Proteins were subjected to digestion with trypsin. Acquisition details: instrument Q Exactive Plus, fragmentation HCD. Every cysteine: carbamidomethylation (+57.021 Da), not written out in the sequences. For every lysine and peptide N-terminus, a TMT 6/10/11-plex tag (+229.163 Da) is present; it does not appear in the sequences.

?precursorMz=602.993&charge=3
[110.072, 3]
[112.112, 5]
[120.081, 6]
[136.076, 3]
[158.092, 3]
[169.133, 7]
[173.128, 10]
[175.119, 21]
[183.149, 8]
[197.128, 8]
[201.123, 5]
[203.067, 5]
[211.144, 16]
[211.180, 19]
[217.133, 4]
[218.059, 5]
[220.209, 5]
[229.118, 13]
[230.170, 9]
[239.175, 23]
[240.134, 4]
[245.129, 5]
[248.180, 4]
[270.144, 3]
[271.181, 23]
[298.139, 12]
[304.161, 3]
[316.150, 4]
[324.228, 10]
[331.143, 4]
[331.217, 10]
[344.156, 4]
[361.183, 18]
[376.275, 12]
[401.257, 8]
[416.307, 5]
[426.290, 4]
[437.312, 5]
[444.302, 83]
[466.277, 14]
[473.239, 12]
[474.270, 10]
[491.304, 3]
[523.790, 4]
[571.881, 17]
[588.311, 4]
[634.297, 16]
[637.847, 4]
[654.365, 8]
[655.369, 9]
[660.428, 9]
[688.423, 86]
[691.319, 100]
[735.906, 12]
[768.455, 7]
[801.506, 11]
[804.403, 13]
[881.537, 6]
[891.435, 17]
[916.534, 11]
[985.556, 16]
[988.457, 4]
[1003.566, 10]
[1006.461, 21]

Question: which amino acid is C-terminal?
R (arginine).

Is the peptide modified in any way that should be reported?
No, there is none to report.

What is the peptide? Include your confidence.
TIPFLDSLGCLGER (prob. 99%)

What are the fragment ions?
691.319: y6
688.423: b4
444.302: b2
175.119: y1
1006.461: y9
361.183: y3
891.435: y8
985.556: b7-H2O
634.297: y5
211.144: internal IP
804.403: y7
229.118: internal LD
298.139: internal LDS-H2O
473.239: internal PFLD
916.534: b6
801.506: b5
1003.566: b7
173.128: internal SL-CO
474.270: y4
331.217: b1
660.428: a4
230.170: tag ion
183.149: internal IP-CO
120.081: Imm-F
416.307: a2
218.059: internal GC
203.067: internal DS
245.129: internal PF
201.123: internal SL
344.156: y3-NH3
217.133: internal PF-CO
426.290: b2-H2O
988.457: y9-H2O
331.143: internal LGC
316.150: internal LDS
304.161: y2
158.092: y1-NH3

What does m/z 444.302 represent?
What appears at m/z 444.302 is b2, namely the first 2 residues (TI), charge 1+.

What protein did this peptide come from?
Amidohydrolase (E8L03_03530, A0ABX6NCT3), residues 238 to 251 (shared; other genes: 1).